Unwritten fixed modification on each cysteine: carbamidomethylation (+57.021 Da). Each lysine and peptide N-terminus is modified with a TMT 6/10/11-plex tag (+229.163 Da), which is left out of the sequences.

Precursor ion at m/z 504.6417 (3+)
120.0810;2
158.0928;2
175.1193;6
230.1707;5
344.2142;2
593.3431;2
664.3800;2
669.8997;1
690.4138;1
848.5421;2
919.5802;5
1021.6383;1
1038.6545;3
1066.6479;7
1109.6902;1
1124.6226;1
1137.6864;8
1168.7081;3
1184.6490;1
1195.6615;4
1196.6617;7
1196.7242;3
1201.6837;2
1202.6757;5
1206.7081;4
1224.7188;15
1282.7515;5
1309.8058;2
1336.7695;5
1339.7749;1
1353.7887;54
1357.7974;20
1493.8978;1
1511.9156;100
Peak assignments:
* 120.0810 = immonium F
* 158.0928 = y1-NH3
* 175.1193 = y1
* 230.1707 = tag ion
* 344.2142 = b1
* 593.3431 = y5
* 664.3800 = y6
* 848.5421 = b3
* 919.5802 = b4
* 1021.6383 = y7
* 1038.6545 = a5
* 1066.6479 = b5
* 1109.6902 = a6
* 1137.6864 = b6
* 1168.7081 = y8
* 1196.7242 = a7
* 1206.7081 = b7-H2O
* 1224.7188 = b7
* 1511.9156 = prec
Best match: NFKAFASLR (0.99)
Backbone bonds with an ion: 8 of 8; Source protein: Large ribosomal subunit protein eL13 (Rpl13, P47963); Residues: 175-183; Organism: Mus musculus

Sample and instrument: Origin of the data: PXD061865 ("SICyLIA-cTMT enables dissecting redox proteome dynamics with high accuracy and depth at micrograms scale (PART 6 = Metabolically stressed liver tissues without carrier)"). Source organism: Mus musculus. Proteins were subjected to digestion with trypsin. The spectra were recorded on Orbitrap Fusion Lumos. Where isotope peaks gave a fragment's charge, it was converted to its singly charged m/z.